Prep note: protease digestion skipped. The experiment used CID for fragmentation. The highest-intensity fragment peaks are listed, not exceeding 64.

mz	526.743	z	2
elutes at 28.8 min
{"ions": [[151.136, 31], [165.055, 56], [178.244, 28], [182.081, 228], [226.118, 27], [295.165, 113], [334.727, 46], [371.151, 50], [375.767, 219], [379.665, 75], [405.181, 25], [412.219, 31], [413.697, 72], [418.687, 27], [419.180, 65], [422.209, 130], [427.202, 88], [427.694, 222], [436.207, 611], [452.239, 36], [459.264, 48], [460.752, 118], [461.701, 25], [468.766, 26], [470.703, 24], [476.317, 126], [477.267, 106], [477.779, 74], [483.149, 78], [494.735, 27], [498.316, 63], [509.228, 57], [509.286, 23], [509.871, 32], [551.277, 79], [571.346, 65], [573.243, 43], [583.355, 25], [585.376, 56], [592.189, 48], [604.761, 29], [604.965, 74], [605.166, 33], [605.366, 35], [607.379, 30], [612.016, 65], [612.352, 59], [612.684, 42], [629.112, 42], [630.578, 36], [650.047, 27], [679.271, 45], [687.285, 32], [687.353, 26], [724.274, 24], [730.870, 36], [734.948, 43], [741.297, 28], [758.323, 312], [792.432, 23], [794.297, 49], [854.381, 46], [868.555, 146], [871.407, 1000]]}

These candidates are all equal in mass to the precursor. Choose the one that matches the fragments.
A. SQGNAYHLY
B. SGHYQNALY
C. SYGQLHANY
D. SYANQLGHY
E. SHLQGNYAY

Answer B: SGHYQNALY. How many b and y ions match? 6 for A, 8 for B, 3 for C, 3 for D and 3 for E.

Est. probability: 98%
Explained peaks:
182.081  y1
295.165  y2
371.151  b7-NH3(2+)
379.665  b7(2+)
427.202  b8-H2O(2+)
427.694  b8-NH3(2+)
436.207  b8(2+)
573.243  b5
687.285  b6
741.297  b7-NH3
758.323  b7
854.381  b8-NH3
871.407  b8